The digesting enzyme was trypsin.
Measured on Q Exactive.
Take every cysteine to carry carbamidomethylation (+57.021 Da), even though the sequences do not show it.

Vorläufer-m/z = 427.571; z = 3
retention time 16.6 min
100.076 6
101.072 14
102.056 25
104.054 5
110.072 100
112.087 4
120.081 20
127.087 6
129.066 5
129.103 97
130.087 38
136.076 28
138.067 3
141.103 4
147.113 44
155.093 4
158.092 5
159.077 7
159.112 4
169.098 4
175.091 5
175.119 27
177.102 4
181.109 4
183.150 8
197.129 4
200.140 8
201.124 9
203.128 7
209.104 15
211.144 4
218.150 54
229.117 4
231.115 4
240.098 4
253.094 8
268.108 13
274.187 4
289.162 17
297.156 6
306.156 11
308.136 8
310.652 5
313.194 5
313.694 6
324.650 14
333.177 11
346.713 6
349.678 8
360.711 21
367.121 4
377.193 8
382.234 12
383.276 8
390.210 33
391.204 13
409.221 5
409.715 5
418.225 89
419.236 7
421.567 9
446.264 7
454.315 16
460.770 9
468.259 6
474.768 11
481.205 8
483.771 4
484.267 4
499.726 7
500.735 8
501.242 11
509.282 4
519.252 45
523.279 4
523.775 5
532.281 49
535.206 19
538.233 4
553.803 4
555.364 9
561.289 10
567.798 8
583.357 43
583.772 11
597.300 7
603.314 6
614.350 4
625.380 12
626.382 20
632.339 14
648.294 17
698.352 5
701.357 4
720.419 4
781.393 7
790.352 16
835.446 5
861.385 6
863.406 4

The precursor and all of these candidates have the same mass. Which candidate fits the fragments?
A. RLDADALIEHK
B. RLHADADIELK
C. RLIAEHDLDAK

C, peptide RLIAEHDLDAK.

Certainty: confident
Interpreted peaks: 102.056 = imm E, 110.072 = imm H, 112.087 = imm R-NH3, 127.087 = b2-NH3++, 129.103 = y1-H2O, 130.087 = y1-NH3, 147.113 = y1, 200.140 = y2-H2O, 201.124 = y2-NH3, 218.150 = y2, 229.117 = internal DL, 253.094 = internal HD, 333.177 = y3, 349.678 = y6++, 360.711 = b6++, 383.276 = b3, 409.221 = b7-H2O++, 409.715 = b7-NH3++, 418.225 = b7++, 421.567 = parent-H2O+++, 446.264 = y4, 454.315 = b4, 474.768 = b8++, 481.205 = internal HDLD, 523.279 = b9-H2O++, 523.775 = b9-H2O++ iso1, 532.281 = b9++, 555.364 = a5, 561.289 = y5, 567.798 = b10++, 583.357 = b5, 698.352 = y6, 720.419 = b6, 835.446 = b7
Probable co-eluting peptide: LPAHACIETGGR, charge 3, m/z 427.88; its peaks: 175.119 = y1, 211.144 = b2, 289.162 = y3, 390.210 = y4, 419.236 = b4, 519.252 = y5, 632.339 = y6, 863.406 = y8